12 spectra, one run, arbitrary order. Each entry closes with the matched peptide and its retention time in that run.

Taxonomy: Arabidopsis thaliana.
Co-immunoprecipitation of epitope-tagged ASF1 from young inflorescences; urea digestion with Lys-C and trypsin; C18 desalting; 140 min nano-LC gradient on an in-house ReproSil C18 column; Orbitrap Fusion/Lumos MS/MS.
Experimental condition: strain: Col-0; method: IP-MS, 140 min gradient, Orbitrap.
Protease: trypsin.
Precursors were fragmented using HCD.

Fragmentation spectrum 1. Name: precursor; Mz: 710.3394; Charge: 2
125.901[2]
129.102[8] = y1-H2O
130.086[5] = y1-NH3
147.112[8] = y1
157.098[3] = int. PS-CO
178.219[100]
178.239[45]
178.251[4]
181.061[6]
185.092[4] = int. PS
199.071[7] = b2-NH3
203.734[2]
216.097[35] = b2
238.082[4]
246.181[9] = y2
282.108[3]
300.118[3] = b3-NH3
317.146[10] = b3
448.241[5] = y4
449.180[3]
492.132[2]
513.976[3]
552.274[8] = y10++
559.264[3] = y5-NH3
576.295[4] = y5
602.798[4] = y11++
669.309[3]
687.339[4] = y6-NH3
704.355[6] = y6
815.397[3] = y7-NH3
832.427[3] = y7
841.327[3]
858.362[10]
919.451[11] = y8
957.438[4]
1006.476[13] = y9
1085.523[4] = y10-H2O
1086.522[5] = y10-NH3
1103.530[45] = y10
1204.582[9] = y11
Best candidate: SQTPSSQQQSDVK
Chance of being right: 0.99
RT: 8.6 min

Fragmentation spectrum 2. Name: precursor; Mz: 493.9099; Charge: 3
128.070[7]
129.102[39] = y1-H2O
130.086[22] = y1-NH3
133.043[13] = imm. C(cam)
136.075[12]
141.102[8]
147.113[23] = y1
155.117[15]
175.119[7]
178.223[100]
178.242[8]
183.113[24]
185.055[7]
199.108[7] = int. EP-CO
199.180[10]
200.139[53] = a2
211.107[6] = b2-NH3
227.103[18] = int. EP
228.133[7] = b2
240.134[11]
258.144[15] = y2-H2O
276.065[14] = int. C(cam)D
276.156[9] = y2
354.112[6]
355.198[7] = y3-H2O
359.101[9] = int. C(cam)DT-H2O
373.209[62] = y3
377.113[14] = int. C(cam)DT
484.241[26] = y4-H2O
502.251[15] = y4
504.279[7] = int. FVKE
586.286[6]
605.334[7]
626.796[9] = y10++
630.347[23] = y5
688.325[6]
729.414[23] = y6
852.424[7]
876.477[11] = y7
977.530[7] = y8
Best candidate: NLC(cam)DTFVKEPEK
Chance of being right: 0.99
RT: 48.1 min

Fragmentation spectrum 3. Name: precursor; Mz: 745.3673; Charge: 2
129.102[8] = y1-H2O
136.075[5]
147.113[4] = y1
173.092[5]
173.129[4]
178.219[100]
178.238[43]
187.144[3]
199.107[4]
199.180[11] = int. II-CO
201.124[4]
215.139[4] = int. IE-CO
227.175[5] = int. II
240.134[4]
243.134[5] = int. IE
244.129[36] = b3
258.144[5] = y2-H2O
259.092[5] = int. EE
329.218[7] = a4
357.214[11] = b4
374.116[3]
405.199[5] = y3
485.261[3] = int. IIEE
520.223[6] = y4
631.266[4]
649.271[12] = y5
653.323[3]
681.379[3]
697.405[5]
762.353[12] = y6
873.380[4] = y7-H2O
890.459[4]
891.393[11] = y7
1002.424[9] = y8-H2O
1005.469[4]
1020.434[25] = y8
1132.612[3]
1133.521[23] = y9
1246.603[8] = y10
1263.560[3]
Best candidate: SGVIIEEIEDEEK
Chance of being right: 0.99
RT: 84.2 min

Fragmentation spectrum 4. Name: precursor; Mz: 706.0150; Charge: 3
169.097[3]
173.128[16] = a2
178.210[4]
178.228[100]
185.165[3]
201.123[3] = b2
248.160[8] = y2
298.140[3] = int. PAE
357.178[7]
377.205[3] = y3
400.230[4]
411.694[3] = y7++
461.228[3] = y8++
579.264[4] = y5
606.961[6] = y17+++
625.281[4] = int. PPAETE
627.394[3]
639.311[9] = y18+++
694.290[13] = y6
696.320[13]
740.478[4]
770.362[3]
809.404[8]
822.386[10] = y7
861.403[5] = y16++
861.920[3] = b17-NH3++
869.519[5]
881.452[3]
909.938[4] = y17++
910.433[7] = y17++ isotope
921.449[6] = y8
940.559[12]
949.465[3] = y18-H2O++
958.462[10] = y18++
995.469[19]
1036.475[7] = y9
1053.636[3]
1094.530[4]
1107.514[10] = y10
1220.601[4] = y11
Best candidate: TVPPAETEAIADVKDSDETK
Chance of being right: 0.99
RT: 59.3 min

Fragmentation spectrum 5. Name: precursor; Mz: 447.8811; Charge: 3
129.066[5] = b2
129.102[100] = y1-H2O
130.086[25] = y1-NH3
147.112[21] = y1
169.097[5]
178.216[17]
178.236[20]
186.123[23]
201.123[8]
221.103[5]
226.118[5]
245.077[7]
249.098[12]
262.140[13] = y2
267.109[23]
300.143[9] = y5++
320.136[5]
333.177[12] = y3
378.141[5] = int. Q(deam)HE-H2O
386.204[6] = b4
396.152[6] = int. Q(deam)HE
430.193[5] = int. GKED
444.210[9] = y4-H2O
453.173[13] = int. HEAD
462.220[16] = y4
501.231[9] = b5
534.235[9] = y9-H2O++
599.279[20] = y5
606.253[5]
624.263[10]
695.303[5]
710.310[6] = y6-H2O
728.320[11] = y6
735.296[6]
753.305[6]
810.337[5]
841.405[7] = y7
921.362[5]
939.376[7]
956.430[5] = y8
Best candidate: AGKEDIQ(deam)HEADK
Chance of being right: 0.99
RT: 10.7 min

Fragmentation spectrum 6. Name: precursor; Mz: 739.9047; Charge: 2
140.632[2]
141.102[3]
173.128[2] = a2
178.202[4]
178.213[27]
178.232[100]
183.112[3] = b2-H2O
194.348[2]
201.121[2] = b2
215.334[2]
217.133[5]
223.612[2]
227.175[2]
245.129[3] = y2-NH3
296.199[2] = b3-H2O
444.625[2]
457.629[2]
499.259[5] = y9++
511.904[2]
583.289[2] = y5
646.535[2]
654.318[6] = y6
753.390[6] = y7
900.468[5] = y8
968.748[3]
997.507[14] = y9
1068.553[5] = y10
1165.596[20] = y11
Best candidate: VTIPAPFVASFSSR
Chance of being right: 0.99
RT: 108.3 min

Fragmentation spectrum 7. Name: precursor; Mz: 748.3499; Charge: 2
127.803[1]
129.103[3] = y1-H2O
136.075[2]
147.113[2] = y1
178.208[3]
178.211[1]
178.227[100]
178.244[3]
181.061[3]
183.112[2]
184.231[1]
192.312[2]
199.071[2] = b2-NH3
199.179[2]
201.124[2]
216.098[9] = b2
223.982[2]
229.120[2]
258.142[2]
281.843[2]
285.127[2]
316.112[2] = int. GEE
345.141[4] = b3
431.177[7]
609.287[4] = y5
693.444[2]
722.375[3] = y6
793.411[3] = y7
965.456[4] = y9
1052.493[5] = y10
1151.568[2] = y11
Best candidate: SQEVSGDALGEEFK
Chance of being right: 0.99
RT: 60.0 min

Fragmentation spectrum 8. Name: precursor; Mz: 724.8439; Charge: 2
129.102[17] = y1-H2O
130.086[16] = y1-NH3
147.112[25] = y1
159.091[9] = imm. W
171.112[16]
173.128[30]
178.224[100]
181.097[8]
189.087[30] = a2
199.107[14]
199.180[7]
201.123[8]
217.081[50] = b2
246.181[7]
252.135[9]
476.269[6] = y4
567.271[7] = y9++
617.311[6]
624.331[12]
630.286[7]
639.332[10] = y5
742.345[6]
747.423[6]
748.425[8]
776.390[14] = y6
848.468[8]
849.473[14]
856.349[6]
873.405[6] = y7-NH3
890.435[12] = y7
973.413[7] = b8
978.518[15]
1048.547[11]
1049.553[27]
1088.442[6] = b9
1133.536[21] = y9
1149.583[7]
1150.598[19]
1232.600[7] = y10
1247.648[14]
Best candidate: SEVGWNHYDTIK
Chance of being right: 0.99
RT: 48.1 min

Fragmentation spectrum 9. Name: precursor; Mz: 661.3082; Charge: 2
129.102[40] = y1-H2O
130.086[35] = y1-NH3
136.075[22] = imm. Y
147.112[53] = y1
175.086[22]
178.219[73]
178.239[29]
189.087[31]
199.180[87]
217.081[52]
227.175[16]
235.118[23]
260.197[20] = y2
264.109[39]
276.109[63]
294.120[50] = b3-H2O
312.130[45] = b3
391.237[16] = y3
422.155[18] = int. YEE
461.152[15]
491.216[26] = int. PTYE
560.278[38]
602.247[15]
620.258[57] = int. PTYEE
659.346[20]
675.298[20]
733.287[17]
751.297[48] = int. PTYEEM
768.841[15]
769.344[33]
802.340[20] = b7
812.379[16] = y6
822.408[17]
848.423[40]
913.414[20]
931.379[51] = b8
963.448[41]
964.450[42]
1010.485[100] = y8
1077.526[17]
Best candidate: SSHPTYEEMIK
Chance of being right: 0.99
RT: 34.6 min

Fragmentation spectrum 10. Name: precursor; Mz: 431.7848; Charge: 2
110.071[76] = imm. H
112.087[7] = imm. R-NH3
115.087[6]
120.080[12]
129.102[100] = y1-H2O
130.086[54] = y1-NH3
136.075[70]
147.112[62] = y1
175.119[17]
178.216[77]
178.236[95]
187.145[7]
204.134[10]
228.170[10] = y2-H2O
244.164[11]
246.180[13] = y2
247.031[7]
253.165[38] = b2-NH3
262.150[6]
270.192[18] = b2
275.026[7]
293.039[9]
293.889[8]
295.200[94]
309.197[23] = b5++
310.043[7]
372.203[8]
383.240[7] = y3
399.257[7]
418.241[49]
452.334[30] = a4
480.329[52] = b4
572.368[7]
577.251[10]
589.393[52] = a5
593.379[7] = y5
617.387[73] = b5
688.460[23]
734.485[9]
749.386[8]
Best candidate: IRPIHVK
Chance of being right: 0.95
RT: 9.4 min

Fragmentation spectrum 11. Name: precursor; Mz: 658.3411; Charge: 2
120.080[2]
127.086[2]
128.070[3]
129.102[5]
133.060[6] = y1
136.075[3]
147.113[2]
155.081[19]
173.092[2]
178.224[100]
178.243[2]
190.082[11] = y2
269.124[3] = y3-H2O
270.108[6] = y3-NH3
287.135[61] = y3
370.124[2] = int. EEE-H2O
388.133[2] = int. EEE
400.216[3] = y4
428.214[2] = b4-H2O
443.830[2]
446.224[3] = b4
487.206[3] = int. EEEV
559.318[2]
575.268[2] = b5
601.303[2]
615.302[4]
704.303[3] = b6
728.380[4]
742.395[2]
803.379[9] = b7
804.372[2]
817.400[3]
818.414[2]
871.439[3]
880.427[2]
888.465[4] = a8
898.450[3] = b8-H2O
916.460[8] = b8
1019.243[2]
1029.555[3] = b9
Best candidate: STKEEEVLIPGN
Chance of being right: 0.99
RT: 51.1 min

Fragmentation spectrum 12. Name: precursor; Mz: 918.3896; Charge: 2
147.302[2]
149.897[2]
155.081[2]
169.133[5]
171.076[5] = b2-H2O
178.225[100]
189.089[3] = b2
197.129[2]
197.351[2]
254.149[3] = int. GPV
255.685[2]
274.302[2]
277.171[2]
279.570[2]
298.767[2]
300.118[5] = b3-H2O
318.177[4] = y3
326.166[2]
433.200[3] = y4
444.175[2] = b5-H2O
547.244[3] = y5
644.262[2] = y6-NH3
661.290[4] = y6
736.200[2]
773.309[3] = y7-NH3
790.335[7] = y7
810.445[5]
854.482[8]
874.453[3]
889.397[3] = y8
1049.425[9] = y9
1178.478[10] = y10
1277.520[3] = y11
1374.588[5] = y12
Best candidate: STESGPVEC(cam)VENNDGNK
Chance of being right: 0.99
RT: 30.1 min